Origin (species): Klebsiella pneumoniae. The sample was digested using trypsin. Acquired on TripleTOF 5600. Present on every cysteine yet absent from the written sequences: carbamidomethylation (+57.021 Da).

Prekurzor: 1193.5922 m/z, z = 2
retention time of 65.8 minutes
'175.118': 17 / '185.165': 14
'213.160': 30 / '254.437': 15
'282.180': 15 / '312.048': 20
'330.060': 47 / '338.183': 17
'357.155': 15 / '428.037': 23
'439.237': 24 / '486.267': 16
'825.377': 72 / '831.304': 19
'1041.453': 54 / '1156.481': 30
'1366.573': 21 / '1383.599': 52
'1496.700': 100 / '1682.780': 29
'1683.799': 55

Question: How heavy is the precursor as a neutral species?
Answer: Result 2385.170 Da; calc: (m/z − 1.00728) × 2.

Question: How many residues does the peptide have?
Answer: The peptide is 21 residues long.

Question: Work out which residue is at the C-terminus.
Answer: Arginine [R].

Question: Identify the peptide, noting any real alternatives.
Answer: VIFGSTVSVLNLDTDEEQTYR (0.99)

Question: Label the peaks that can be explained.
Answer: [(175.118, "y1"), (338.183, "y2"), (439.237, "y3"), (825.377, "y6"), (1041.453, "y8"), (1156.481, "y9"), (1383.599, "y11"), (1496.700, "y12"), (1682.780, "y14"), (213.160, "b2"), (1366.573, "y11-NH3"), (486.267, "b5-H2O"), (185.165, "a2")]

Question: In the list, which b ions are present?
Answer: b2.

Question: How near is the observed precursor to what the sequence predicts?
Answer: Calculated m/z: 1193.5923; error: -0.1 ppm.